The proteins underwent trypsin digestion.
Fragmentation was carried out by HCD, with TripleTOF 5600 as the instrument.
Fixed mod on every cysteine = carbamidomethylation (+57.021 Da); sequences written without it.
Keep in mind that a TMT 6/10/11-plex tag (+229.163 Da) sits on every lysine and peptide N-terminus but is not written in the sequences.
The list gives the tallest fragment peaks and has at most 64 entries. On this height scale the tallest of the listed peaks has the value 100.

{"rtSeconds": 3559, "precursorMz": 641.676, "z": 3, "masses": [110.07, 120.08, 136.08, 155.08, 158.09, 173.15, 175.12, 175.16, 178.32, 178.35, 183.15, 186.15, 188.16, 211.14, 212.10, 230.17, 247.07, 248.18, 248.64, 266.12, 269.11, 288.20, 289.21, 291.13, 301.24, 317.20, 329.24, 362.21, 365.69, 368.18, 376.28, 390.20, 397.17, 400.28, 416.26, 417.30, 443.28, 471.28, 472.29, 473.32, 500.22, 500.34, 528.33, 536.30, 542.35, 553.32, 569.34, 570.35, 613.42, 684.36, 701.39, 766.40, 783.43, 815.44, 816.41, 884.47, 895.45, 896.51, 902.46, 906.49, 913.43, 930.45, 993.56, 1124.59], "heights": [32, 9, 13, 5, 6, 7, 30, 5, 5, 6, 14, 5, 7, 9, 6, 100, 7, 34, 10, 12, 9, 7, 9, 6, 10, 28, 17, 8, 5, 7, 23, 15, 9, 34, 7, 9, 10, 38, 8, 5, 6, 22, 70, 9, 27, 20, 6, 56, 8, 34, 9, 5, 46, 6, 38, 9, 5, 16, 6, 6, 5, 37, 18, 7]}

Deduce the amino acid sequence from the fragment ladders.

Precursor m/z 641.676 at 3+ works out to 1922.006 Da neutral mass.

Starting from water plus a proton (19.018), the y series reads from the C-terminus:
y1 175.12: +156.10 = R
y2 288.20: +113.08 = L/I
y3 416.26: +128.06 = Q
y4 553.32: +137.06 = H
y5 684.36: +131.04 = M
y6 783.43: +99.07 = V
y7 896.51: +113.08 = L/I
y8 993.56: +97.05 = P
Remainder from the last y ion to MH+: 929.45 = an unassigned stretch

b ladder (N-terminus first), start = proton (1.007):
b1 317.20: +316.19 = S with the terminal +229.16
b3 471.28: +154.08 = a gap, perhaps G + P
b4 570.35: +99.07 = V
b5 701.39: +131.04 = M
b6 816.41: +115.02 = D
b7 930.45: +114.04 = N

Combined: S[154.08 Da]VMDNPLVMHQLR. These steps give only the mass of each gap. L = Leu or Ile.

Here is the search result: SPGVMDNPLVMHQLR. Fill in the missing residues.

154.08 Da is PG, whose residues add up to 154.074.
Whole peptide: calculated 1922.007 Da, measured 1922.006.

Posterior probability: 99%
Assigned peaks: 175.12 y1, 288.20 y2, 416.26 y3, 553.32 y4, 684.36 y5, 783.43 y6, 896.51 y7, 993.56 y8, 317.20 b1, 471.28 b3, 570.35 b4, 701.39 b5, 816.41 b6, 930.45 b7, 158.09 y1-17, 536.30 y4-17, 766.40 y6-17, 913.43 b7-17, 289.21 a1, 443.28 a3, 542.35 a4, 902.46 a7, 155.08 int(PG), 183.15 int(PL-28), 211.14 int(PL), 212.10 int(NP), 247.07 int(MD), 266.12 int(HQ), 269.11 int(MH), 368.18 int(VMH), 397.17 int(MHQ), 500.22 int(PGVMD), 110.07 Imm-H, 230.17 intact tag